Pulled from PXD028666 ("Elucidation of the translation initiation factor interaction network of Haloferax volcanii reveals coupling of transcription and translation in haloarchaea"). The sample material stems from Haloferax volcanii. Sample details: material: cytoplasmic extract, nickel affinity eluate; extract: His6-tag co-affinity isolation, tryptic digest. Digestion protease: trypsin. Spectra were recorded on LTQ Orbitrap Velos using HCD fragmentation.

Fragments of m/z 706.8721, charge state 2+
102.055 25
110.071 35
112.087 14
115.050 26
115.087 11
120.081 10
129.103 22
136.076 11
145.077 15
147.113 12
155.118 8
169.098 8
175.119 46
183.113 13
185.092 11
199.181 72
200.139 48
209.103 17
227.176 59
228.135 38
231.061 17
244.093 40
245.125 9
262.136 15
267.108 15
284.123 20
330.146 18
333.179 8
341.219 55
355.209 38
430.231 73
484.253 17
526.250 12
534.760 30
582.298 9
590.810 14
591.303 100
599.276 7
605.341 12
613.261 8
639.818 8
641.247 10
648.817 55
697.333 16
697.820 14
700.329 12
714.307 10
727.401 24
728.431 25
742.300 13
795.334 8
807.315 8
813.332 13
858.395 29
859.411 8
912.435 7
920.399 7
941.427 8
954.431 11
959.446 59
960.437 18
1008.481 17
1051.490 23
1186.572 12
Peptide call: LLNITGTTDEHAK [confident]
Monoisotopic mass: 1411.7307 Da
Precursor mass error: -0.8 ppm
Backbone bonds with an ion: 9 of 12
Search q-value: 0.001
Termini: one end was not made by the enzyme
Fragment ions:
102.055 25 imm E
110.071 35 imm H
112.087 14 ?
115.050 26 ?
115.087 11 ?
120.081 10 ?
129.103 22 y1-H2O
136.076 11 ?
145.077 15 ?
147.113 12 y1
155.118 8 ?
169.098 8 ?
175.119 46 ?
183.113 13 ?
185.092 11 ?
199.181 72 a2
200.139 48 y2-H2O
209.103 17 ?
227.176 59 b2
228.135 38 ?
231.061 17 ?
244.093 40 ?
245.125 9 ?
262.136 15 ?
267.108 15 ?
284.123 20 ?
330.146 18 ?
333.179 8 ?
341.219 55 b3
355.209 38 y3
430.231 73 ?
484.253 17 y4
526.250 12 ?
534.760 30 ?
582.298 9 ?
590.810 14 ?
591.303 100 ?
599.276 7 y5
605.341 12 ?
613.261 8 ?
639.818 8 ?
641.247 10 ?
648.817 55 ?
697.333 16 ?
697.820 14 ?
700.329 12 y6
714.307 10 ?
727.401 24 ?
728.431 25 ?
742.300 13 ?
795.334 8 ?
807.315 8 ?
813.332 13 ?
858.395 29 y8
859.411 8 ?
912.435 7 ?
920.399 7 ?
941.427 8 y9-H2O
954.431 11 ?
959.446 59 y9
960.437 18 ?
1008.481 17 ?
1051.490 23 ?
1186.572 12 y11